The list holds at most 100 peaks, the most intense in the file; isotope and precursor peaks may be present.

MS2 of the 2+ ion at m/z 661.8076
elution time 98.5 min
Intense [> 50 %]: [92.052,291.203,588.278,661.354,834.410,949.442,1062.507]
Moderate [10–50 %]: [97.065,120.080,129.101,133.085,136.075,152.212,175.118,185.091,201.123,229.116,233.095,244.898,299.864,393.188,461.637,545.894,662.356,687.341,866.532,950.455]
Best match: EMIDFVSYYR
Probability correct: 99%
PTMs: none
Formula: C61H87N13O18S
Bonds covered: 6 of 9
Neutral mass: 1321.601 Da
Residues the ladder does not order: E1-M2, S7-Y9
Peaks accounted for:
175.12  y1
588.28  y4
687.34  y5
834.41  y6
949.44  y7
1062.51  y8
233.10  a2
201.12  int. ID-CO
229.12  int. ID
120.08  imm(F)
136.08  imm(Y)

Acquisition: Experimental condition: organism: bacterioplankton community (unclassified bacteria); material: seawater, 0.2-3 µm filter fraction (free-living bacteria); setting: coastal North Sea, 1 m depth, spring phytoplankton bloom; time: sampling day 7; time of day: 9 pm (late); fraction: gel slice 20. Digestion protease: trypsin. Peptides were fragmented with HCD and the spectra were recorded on Q Exactive.